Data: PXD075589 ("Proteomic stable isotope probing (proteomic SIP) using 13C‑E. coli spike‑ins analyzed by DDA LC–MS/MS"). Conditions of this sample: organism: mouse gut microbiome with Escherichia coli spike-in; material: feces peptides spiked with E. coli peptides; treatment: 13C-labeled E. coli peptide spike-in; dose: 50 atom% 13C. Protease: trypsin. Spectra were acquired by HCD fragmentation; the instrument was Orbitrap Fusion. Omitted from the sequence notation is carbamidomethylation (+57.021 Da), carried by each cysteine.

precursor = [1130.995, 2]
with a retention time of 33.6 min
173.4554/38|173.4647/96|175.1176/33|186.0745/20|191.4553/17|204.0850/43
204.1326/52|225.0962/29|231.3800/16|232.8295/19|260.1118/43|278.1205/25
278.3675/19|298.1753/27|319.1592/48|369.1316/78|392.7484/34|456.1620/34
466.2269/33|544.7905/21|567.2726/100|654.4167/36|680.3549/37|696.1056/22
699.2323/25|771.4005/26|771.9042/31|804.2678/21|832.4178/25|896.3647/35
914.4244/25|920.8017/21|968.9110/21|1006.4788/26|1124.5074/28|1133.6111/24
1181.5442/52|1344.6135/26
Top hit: ACHSTCSIYGSGHYITFDGK - confident, 99%
Mods: only the fixed ones; Calculated monoisotopic mass: 2259.9677 Da; Matched intensity: 39%; Bonds covered: 10 of 19; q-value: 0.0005; Specificity: one end was not made by the enzyme; Order not fixed by the main ion series: A1-H3, T5-S7, G10-Y14, G19-K20
Annotated peaks: 204.13 [y2], 319.16 [y3], 466.23 [y4], 567.27 [y5], 680.35 [y6], 1181.54 [y11], 1344.61 [y12], 369.13 [b3], 456.16 [b4], 804.27 [b7], 699.23 [b6-H2O]